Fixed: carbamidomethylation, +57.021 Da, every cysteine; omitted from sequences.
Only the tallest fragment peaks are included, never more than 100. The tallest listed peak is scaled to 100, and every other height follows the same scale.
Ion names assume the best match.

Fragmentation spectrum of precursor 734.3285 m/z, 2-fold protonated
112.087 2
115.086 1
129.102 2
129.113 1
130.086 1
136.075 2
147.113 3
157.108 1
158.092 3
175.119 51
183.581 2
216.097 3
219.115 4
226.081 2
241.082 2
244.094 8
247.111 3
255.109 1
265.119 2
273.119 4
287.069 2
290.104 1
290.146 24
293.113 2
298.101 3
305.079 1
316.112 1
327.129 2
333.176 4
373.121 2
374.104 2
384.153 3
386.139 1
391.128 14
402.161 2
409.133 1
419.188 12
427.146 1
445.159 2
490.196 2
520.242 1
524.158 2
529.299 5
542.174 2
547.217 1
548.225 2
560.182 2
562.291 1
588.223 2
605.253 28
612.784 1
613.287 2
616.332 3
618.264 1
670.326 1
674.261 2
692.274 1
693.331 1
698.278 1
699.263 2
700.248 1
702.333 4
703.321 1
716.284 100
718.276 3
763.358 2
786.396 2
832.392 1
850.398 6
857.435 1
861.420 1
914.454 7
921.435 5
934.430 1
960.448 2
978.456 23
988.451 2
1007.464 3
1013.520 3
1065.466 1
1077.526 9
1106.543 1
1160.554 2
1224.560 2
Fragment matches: 129.10 is y1-H2O | 130.09 is y1-NH3 | 147.11 is y1 | 216.10 is a2 | 226.08 is b2-H2O | 244.09 is b2 | 327.13 is b3-CH4SO | 333.18 is y3 | 373.12 is b3-H2O | 374.10 is b3-NH3 | 391.13 is b3 | 490.20 is b4 | 529.30 is y5 | 547.22 is b5 | 612.78 is y12++ | 613.29 is y12++ isotope | 616.33 is y6 | 763.36 is y7 | 786.40 is y8-CH4SO | 832.39 is y8-H2O | 850.40 is y8 | 857.44 is y9-CH4SO | 914.45 is y10-CH4SO | 921.44 is y9 | 960.45 is y10-H2O | 978.46 is y10 | 1013.52 is y11-CH4SO | 1077.53 is y11 | 1160.55 is y12-CH4SO | 1224.56 is y12
Best match: NEM[+15.9949]VGASM[+15.9949]SPVGEK (confident)
PTMs: oxidation on M3 and oxidation on M8
Formula: C58H98N16O24S2
Error: +2.9 ppm
Explained intensity: 29%
Backbone bonds with an ion: 10 of 13
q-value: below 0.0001
Measured neutral mass: 1466.642 Da

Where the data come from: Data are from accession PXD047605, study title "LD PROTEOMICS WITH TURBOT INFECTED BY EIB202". The sample was taken from Scophthalmus maximus. Conditions of this sample: material: liver lipid droplets; time: 48 hours post-injection; treatment: PBS injection (control). Digestion protease: trypsin. MS/MS on Q Exactive HF, fragmentation by HCD.